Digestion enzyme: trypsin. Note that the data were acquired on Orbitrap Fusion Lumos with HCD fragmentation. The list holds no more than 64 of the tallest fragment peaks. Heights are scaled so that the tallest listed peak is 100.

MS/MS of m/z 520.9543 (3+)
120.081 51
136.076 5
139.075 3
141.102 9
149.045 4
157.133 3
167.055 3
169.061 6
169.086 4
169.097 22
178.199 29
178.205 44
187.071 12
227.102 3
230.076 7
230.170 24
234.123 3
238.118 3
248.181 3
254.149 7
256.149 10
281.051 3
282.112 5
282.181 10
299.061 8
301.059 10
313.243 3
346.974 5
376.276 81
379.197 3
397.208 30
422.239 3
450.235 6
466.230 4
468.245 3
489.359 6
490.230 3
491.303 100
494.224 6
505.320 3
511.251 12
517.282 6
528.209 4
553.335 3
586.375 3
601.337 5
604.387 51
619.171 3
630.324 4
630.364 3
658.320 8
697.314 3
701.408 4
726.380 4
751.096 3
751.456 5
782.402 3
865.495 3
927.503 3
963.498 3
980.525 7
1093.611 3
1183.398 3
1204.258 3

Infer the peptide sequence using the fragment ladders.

Precursor m/z = 520.9543, charge = 3+, neutral mass = 1559.841 Da.

y ladder (C-terminus first), start = water + proton (19.018):
y1 376.276: +357.258 = K(+229.16)
y2 491.303: +115.027 = D
y3 604.387: +113.084 = L/I
y4 751.456: +147.069 = F
y5 865.495: +114.039 = N
y6 980.525: +115.030 = D
y7 1093.611: +113.086 = L/I
Gap from the last y ion to MH+: 467.24 = an unread stretch

From the N-terminus, the b series, with one proton (1.007) as its origin:
b ion 187.071: +186.064 = a gap that fits W, or A + D, or E + G (order open)
b ion 397.208: +210.137 = a gap that fits L/I + P (order open)
b ion 468.245: +71.037 = A

Combined: (186.064 Da)(210.137 Da)ALDNFLDK[+229.1629]. These steps give only the mass of each gap. Each L may be isoleucine.

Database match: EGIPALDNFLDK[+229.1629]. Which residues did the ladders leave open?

186.064: EG, 186.064 by calculation
210.137: IP, 210.137 by calculation
Whole peptide: calculated 1559.840 Da, measured 1559.841.

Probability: 0.99
Annotation:
  120.081 imm. F
  141.102 internal PA-CO
  169.061 b2-H2O
  169.097 internal PA
  187.071 b2
  230.076 internal DN
  230.170 cleaved tag
  282.181 internal IPA
  376.276 y1
  379.197 b4-H2O
  397.208 b4
  450.235 b5-H2O
  468.245 b5
  490.230 internal LDNF
  491.303 y2
  511.251 internal PALDN
  586.375 y3-H2O
  604.387 y3
  658.320 internal PALDNF
  751.456 y4
  865.495 y5
  963.498 y6-NH3
  980.525 y6
  1093.611 y7